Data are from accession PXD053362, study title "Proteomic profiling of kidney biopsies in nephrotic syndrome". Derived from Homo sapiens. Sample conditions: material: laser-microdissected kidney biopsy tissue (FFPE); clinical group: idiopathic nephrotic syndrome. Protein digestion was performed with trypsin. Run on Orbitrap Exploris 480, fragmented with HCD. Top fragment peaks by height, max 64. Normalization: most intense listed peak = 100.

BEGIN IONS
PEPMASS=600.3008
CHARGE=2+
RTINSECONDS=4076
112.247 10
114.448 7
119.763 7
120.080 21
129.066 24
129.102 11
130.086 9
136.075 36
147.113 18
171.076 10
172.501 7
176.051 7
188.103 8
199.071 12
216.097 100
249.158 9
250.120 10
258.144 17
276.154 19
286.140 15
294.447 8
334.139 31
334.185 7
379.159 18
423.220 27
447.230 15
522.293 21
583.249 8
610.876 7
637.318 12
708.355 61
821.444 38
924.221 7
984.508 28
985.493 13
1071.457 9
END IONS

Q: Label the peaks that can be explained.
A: {"120.080": "imm F", "129.102": "y1-H2O", "130.086": "y1-NH3", "136.075": "imm Y", "147.113": "y1", "188.103": "a2", "199.071": "b2-NH3", "216.097": "b2", "258.144": "y2-H2O", "276.154": "y2", "286.140": "int ADV", "379.159": "b3", "423.220": "y3", "522.293": "y4", "637.318": "y5", "708.355": "y6", "821.444": "y7", "984.508": "y8"}

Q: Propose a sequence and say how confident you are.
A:
* TNYLADVFEK (firm)

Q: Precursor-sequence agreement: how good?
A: The error is 0.0 ppm relative to the theoretical m/z of 600.3008.

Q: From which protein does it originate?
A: Protein S100-A7 (S100A7, P31151), residues 52 to 61.